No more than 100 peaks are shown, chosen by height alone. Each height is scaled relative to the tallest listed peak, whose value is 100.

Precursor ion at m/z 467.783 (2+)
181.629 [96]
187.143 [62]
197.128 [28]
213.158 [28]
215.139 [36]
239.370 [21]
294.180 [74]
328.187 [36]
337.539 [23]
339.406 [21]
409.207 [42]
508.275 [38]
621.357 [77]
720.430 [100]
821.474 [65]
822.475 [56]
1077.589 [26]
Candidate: ITVLVDFK [0.99]
Mods: none
Monoisotopic mass: 933.5535 Da
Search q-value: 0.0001
Protein's organism: Saccharomyces cerevisiae
Observed mass: 933.551 Da
Residues whose order the peaks leave open: F7-K8
Assignments: 187.143 (a2); 197.128 (b2-H2O); 213.158 (internal-VL); 215.139 (b2); 294.180 (y2); 328.187 (internal-LVD); 409.207 (y3); 508.275 (y4); 621.357 (y5); 720.430 (y6); 821.474 (y7); 822.475 (y7+i)

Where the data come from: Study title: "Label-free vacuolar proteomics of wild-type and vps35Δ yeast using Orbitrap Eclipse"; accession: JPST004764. Sampled organism(s): Saccharomyces cerevisiae. Experimental condition: strain: BY4741; material: isolated vacuoles; genotype: vps35 deletion; time: stationary phase. Proteolytic enzyme: trypsin. Spectra from Orbitrap Eclipse, fragmentation method HCD.